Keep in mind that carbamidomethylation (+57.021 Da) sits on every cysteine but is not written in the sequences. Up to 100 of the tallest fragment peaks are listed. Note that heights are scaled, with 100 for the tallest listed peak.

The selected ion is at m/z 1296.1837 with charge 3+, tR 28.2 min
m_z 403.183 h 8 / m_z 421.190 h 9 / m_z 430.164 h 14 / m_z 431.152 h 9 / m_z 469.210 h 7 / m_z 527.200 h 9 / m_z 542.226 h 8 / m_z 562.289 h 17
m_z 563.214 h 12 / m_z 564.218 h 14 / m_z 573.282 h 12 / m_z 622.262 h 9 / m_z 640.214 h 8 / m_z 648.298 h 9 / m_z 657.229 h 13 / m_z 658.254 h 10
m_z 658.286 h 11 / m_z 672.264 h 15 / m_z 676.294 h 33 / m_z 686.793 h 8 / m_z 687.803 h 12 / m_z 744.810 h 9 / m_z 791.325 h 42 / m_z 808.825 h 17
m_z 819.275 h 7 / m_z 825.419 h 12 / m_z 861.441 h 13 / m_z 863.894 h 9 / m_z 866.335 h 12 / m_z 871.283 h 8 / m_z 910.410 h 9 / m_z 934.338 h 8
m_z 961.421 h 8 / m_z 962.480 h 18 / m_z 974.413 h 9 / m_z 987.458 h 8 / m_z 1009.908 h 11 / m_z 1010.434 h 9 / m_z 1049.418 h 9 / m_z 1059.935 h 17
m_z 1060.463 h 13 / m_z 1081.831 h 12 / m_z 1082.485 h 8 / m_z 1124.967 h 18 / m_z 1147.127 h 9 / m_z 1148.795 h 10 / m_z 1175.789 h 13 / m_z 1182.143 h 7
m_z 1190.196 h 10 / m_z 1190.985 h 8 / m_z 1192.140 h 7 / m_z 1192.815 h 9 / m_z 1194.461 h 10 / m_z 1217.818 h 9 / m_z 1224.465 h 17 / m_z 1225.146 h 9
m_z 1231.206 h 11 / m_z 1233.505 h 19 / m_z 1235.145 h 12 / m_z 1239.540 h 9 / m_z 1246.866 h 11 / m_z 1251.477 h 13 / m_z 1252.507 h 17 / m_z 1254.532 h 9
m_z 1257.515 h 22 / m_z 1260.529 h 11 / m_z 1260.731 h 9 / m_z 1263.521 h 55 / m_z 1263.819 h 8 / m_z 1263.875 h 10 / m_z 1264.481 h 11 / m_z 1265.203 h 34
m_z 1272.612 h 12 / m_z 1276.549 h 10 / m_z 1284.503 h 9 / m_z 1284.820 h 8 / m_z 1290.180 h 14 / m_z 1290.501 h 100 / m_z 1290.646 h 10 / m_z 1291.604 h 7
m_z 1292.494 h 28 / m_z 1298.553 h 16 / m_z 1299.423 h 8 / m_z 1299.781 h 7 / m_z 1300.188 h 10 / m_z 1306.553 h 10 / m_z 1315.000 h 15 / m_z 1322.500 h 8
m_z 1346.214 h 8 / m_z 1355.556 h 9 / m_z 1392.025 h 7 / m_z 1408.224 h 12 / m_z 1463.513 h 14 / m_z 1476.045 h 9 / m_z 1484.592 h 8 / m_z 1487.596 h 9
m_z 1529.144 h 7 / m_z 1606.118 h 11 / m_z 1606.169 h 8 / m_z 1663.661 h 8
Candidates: {"GGTMTDLDEQEDESMETTGKDEDENS(ph)TGNKGEQTK": 0.85, "GGTMTDLDEQEDESMETTGKDEDENST(ph)GNKGEQTK": 0.05}
Too few site-determining ions to place the modification firmly.
Mods: phosphorylation on S26; Calculated mass: 3885.5201 Da; Precursor error: +2.3 ppm; Cleavages seen: 15 of 34; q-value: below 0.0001; From protein: SWI/SNF complex subunit SMARCC2 (SMARCC2, Q8TAQ2); Taxon: Homo sapiens; Observed mass: 3885.529 Da; Order not fixed by the main ion series: G1-D6, E9-E11, S14-E16, T17-K20, N25-S26, G28-K30, G31-K35
Peak identities (first sequence):
- 1290.501: precursor-NH3^3
- 1263.521: precursor-H3PO4^3
- 791.325: b8
- 676.294: b7
- 1292.494: b12
- 1233.505: y22^2
- 962.480: y9
- 562.289: y5
- 808.825: y14^2
- 1059.935: y19^2
- 1290.180: precursor-H2O^3
- 861.441: y8
- 866.335: y15^2
- 563.214: b6
- 573.282: y11-H3PO4^2
- 1606.118: y28^2
- 658.286: b7-H2O
- 1306.553: y24-H3PO4^2
- 1487.596: y13
- 648.298: a7
- 622.262: y11^2
- 1355.556: y24^2
- 686.793: y12^2
- 1322.500: b24^2

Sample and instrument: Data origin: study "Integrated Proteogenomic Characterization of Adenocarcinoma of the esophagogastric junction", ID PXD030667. Taxon: Homo sapiens. The proteins were cleaved with trypsin. The mass spectrometer used for acquisition was autoflex.